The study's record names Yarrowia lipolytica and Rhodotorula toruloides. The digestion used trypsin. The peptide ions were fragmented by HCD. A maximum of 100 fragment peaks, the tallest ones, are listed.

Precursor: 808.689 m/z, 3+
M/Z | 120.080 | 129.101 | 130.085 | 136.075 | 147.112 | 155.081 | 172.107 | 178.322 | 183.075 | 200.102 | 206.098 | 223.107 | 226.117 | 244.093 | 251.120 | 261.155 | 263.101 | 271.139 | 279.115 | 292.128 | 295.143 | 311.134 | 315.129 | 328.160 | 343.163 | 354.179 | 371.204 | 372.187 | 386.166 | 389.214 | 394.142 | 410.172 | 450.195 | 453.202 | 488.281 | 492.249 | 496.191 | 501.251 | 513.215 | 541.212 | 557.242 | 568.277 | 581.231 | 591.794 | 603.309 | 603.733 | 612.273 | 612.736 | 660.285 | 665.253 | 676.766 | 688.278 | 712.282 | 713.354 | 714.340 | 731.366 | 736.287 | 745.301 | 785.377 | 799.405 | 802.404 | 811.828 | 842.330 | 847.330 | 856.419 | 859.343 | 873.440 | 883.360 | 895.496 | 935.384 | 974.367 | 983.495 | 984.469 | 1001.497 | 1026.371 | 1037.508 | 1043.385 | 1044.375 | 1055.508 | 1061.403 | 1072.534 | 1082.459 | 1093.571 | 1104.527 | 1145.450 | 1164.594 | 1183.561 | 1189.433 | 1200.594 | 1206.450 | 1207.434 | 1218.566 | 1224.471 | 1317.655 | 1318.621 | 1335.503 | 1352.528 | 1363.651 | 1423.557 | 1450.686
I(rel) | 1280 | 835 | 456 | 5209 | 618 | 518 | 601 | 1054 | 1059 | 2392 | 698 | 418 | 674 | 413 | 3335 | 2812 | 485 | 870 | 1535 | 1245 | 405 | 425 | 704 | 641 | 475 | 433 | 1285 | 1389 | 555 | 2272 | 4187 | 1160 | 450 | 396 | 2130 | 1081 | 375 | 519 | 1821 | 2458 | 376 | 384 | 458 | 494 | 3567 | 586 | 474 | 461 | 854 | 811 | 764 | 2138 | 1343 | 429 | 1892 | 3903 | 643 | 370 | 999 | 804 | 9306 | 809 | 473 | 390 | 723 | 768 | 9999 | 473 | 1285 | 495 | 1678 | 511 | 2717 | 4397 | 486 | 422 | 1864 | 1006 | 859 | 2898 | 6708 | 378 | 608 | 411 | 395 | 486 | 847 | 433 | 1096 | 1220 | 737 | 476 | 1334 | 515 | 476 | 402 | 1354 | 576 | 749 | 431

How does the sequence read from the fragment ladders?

Precursor record: m/z 808.689 | charge 3+ | neutral mass 2423.045 Da.

y ions: C-terminus first, starting mass water plus a proton (19.018):
y1 147.112: +128.094 = K
y2 261.155: +114.043 = N
y3 389.214: +128.059 = Q
y4 488.281: +99.067 = V
y5 603.309: +115.028 = D
y6 731.366: +128.057 = Q
y7 802.404: +71.038 = A
y8 873.440: +71.036 = A
y9 1001.497: +128.057 = Q
y10 1072.534: +71.037 = A
y11 1200.594: +128.060 = Q
y12 1363.651: +163.057 = Y
y13 1450.686: +87.035 = S
Delta mass, final y ion to intact peptide (MH+): 973.37 = residues left unassigned

b ladder, starting at 1.007 for a proton, read from the N-terminus:
b2 279.115: +278.108 = perhaps D + Y, or F + M (order unknown)
b3 394.142: +115.027 = D
b4 541.212: +147.070 = F
b5 688.278: +147.066 = F
b6 745.301: +57.023 = G
b7 859.343: +114.042 = N
b8 974.367: +115.024 = D
b9 1061.403: +87.036 = S
b10 1224.471: +163.068 = Y
b11 1352.528: +128.057 = Q
b12 1423.557: +71.029 = A

Sequence with mass gaps: <278.108>DFFGNDSYQAQAAQDVQNK.

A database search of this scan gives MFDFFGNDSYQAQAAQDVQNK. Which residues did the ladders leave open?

278.108: MF, 278.109 by calculation
Whole peptide: calculated 2423.049 Da, measured 2423.045.

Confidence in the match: 99%
Fragment annotation:
mz,ion
120.080,immonium F
129.101,y1-H2O
130.085,y1-NH3
136.075,immonium Y
147.112,y1
172.107,int(QA-CO)
200.102,int(QA)
244.093,int(QD)
251.120,a2
261.155,y2
263.101,int(FD)
271.139,int(AQA)
279.115,b2
292.128,int(YQ)
295.143,int(FF)
315.129,int(AQD)
328.160,int(QAQ)
343.163,int(QDV)
371.204,y3-H2O
372.187,y3-NH3
386.166,int(AAQD)
389.214,y3
394.142,b3
410.172,int(FDF)
450.195,int(SYQA)
488.281,y4
492.249,y9-H2O^2+
501.251,y9^2+
513.215,a4
541.212,b4
557.242,int(FDFF)
591.794,y11-H2O^2+
603.309,y5
660.285,a5
688.278,b5
713.354,y6-H2O
714.340,y6-NH3
731.366,y6
745.301,b6
785.377,y7-NH3
802.404,y7
856.419,y8-NH3
859.343,b7
873.440,y8
974.367,b8
983.495,y9-H2O
984.469,y9-NH3
1001.497,y9
1043.385,b9-H2O
1044.375,b9-NH3
1055.508,y10-NH3
1061.403,b9
1072.534,y10
1183.561,y11-NH3
1200.594,y11
1206.450,b10-H2O
1207.434,b10-NH3
1224.471,b10
1335.503,b11-NH3
1352.528,b11
1363.651,y12
1423.557,b12
1450.686,y13